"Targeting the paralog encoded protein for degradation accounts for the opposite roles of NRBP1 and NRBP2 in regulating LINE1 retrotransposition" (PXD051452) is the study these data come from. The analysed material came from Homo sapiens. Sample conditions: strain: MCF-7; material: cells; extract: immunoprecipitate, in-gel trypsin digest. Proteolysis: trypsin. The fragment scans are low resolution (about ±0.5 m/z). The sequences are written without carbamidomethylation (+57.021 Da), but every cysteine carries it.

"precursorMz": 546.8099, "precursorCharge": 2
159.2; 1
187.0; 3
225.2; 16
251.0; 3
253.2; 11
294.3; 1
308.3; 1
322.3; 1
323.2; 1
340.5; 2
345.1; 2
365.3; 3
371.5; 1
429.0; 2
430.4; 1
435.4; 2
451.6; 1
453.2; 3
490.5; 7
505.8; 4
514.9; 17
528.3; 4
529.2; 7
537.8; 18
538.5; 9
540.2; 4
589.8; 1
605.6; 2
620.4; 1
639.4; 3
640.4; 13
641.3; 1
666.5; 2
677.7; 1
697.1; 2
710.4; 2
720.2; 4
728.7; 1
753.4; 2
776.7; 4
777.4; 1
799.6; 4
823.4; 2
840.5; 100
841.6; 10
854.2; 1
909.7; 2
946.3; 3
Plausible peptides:
#1 (+26)-LISLFQAM(ox)K: weak
Measured neutral mass: 1091.605 Da
Assignments: a2 (225.2); b2 (253.2); b3 (340.5); y3 (365.3); prec-H2O^2+ (537.8); y5 (640.4); y5 iso1 (641.3); b6-H2O (710.4); y6 (753.4); b7 (799.6); y7-NH3 (823.4); y7 (840.5); y7 iso1 (841.6)